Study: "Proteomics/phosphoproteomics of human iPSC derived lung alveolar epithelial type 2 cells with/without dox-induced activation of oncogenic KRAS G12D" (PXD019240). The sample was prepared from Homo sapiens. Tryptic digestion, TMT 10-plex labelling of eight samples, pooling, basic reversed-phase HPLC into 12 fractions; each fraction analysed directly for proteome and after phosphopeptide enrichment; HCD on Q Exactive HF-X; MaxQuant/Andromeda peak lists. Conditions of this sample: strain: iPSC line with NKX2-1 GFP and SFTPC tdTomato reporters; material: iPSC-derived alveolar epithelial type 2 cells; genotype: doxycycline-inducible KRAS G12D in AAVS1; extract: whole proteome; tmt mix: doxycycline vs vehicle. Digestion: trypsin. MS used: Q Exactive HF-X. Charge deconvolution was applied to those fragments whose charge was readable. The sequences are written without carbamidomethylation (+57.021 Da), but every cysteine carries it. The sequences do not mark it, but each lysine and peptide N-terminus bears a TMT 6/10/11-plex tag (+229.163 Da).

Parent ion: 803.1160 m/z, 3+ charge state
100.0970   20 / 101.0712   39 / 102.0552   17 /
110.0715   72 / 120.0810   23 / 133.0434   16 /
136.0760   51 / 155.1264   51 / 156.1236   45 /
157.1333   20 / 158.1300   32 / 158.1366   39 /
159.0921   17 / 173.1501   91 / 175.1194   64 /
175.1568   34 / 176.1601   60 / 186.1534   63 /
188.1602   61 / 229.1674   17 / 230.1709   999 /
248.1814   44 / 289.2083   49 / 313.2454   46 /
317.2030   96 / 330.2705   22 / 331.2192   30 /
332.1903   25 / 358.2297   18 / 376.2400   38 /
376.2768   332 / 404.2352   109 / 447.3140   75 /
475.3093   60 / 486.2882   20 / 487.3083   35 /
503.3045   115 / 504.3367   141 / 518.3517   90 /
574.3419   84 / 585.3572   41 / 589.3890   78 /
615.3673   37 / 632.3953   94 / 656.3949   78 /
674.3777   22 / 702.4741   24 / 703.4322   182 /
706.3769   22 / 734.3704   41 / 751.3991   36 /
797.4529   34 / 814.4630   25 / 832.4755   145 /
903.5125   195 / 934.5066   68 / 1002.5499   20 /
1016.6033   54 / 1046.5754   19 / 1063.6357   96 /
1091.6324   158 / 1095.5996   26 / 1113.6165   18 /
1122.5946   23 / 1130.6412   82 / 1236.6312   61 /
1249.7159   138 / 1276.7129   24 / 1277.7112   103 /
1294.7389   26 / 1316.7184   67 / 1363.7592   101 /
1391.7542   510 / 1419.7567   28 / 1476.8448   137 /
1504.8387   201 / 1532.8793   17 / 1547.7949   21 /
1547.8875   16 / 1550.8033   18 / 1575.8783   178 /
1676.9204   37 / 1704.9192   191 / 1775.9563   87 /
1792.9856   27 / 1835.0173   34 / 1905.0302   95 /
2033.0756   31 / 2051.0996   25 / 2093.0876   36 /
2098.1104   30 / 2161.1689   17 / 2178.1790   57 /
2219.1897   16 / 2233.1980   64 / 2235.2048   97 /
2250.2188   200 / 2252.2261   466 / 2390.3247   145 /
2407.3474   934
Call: SSVACKWNLAEAQQK
Probability: 0.99
PTMs: only the fixed ones; Elemental formula: C97[13C]12H178N25[15N]3O30S; Calculated monoisotopic mass: 2406.3298 Da; Precursor mass error: -1.5 ppm; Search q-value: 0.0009; Source protein: Hsp90 co-chaperone Cdc37-like 1 (CDC37L1, Q7L3B6); Position in protein: 63-77; Protein's organism: Homo sapiens
Fragment annotation:
immonium Q: 101.07
immonium E: 102.06
immonium C(cam): 133.04
immonium W: 159.09
whole tag: 230.17
a1: 289.21
b1: 317.20
a2: 376.24
y1: 376.28
b2: 404.24
a3: 475.31
y2-NH3: 487.31
b3: 503.30
y2: 504.34
b4: 574.34
y3-NH3: 615.37
y3: 632.40
y4: 703.43
a5: 706.38
b5: 734.37
y5-H2O: 814.46
y5: 832.48
y6: 903.51
y7: 1016.60
a6: 1063.64
b6: 1091.63
y8-NH3: 1113.62
y8: 1130.64
a7: 1249.72
b7: 1277.71
y9: 1316.72
a8: 1363.76
b8: 1391.75
a9: 1476.84
b9: 1504.84
a10: 1547.89
b10: 1575.88
a11: 1676.92
b11: 1704.92
b12: 1775.96
prec: 2407.35